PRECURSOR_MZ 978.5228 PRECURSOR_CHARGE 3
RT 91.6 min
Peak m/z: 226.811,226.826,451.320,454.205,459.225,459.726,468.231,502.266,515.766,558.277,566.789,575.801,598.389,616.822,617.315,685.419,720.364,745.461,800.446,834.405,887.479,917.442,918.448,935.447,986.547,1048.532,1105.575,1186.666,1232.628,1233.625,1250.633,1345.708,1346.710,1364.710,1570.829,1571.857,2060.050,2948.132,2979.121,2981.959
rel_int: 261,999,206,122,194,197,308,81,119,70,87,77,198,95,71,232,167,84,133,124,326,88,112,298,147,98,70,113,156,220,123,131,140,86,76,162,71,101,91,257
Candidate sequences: {"[TMTpro]-NWDNTITTIPTWSLVSDSFK[TMTpro]": "very high"}
Calculated monoisotopic mass: 2932.5468 Da | Share of listed intensity explained: 44% | Bond coverage: 13 of 19 | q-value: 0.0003
Peak annotations:
y1 451.320
y2 598.389
y3 685.419
b3 720.364
y4 800.446
b4 834.405
y5 887.479
b5-H2O 917.442
b5 935.447
y6 986.547
b6 1048.532
y8 1186.666
b8-H2O 1232.628
b8-H2O 13C 1233.625
b8 1250.633
b9-H2O 1345.708
b9-H2O 13C 1346.710
y11 1570.829

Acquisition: The proteins had been digested by trypsin. Measured on Orbitrap Fusion Lumos.